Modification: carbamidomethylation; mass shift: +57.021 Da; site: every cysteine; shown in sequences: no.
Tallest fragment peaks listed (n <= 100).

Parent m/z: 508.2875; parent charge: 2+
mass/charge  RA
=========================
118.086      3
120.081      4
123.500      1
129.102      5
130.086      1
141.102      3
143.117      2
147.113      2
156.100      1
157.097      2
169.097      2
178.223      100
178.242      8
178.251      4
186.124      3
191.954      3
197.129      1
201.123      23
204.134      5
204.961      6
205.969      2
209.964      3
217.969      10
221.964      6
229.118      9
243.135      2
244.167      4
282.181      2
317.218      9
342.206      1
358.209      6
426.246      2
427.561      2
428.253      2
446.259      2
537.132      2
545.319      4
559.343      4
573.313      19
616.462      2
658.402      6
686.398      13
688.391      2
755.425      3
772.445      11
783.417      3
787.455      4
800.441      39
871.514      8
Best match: DLDLLEGLK
Match confidence: good
Alternative assignments: none
Theoretical neutral mass: 1014.5597 Da
Mass error: +0.7 ppm
Share of listed intensity explained: 17%
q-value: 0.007
Measured neutral mass: 1014.560 Da
Residues whose order the peaks leave open: D1-L2, D3-L4, G7-L8
Peak labels:
* 129.102 = y(1)-H2O
* 130.086 = y(1)-NH3
* 147.113 = y(1)
* 201.123 = a(2)
* 229.118 = b(2)
* 317.218 = y(3)
* 428.253 = y(4)-H2O
* 446.259 = y(4)
* 559.343 = y(5)
* 787.455 = y(7)

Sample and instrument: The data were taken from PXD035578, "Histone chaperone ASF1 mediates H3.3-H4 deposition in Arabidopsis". The sample was prepared from Arabidopsis thaliana. Sample conditions: strain: Col-0; method: IP-MS, 140 min gradient, Orbitrap. Digestion: trypsin. Fragmentation was done with HCD.